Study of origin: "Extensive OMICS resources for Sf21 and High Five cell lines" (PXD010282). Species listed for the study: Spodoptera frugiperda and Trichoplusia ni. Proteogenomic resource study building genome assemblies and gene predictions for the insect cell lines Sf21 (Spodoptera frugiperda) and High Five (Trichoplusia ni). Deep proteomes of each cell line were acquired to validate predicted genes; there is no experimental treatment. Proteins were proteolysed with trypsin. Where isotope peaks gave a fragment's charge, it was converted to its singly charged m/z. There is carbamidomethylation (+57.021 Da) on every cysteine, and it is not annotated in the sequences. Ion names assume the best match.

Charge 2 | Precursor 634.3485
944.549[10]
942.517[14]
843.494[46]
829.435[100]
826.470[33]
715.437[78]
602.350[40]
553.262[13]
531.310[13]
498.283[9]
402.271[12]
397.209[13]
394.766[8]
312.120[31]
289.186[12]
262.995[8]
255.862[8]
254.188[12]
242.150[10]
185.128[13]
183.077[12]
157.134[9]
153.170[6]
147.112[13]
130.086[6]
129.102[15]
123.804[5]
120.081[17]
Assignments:
ion	m/z
y1-H2O	129.10
y1-NH3	130.09
y1	147.11
internal-LA-CO	157.13
b2	183.08
internal-LA	185.13
internal-LQ	242.15
y3	289.19
b3	312.12
y4	402.27
y5	531.31
b5	553.26
y6	602.35
y7	715.44
y8-NH3	826.47
y8	843.49
Leading candidate: [Gln->pyro-Glu]-QAELQLAELAAK 99%
Chemical formula: C56H94N14O19
Precursor mass error: +0.4 ppm
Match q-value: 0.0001
From protein: Myosin heavy chain, non-muscle isoform X1 (LOC113492215, A0A7E5VAS2)
Location: 1253-1264